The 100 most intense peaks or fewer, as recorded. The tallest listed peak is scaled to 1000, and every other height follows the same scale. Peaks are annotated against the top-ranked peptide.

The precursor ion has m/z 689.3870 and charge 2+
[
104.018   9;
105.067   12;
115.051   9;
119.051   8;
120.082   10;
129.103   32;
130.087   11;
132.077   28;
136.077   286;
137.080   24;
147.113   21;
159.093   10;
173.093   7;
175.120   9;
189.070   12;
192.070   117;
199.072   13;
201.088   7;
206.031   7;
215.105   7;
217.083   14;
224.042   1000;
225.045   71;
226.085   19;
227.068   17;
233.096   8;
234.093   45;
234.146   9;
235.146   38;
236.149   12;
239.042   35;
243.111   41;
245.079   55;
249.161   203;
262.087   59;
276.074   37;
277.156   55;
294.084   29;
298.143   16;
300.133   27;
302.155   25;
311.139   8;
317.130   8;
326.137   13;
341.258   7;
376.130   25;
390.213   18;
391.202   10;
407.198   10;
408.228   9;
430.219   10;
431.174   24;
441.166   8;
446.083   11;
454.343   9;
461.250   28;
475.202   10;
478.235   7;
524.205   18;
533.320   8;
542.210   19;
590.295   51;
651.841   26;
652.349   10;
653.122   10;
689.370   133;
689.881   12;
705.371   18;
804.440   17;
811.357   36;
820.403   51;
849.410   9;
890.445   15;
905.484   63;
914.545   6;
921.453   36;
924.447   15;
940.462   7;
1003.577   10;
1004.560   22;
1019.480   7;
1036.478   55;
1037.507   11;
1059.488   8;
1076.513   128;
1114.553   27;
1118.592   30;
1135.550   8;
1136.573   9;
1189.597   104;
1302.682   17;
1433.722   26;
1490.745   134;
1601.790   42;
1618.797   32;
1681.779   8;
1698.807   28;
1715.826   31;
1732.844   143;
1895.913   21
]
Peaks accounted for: 175.120 y1+ +R | 811.357 y8+ | 924.447 y9+ +I | 1037.507 y10+ +L | 1136.573 y11+ +V | 341.258 b3+ +KLV | 454.343 b4+ +L | 136.077 imm Y | 137.080 imm Y isotope
Sequence: KLVLIGGGYGNMR (90%)
Formula: C61H104N18O16S; Calculated monoisotopic mass: 1376.7598 Da; Error: -0.3 ppm; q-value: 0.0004; Protein: NADH dehydrogenase-like protein YutJ (yutJ, O32117); Location: 3-15; Organism: Bacillus subtilis; Residues the ladder does not order: K1-L2, G6-M12

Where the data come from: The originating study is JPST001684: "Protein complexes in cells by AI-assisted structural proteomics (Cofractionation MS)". The sample material stems from Bacillus subtilis subsp. subtilis str. 168. Sample conditions: strain: 168. Proteolysis was carried out with trypsin. The instrument was Q Exactive.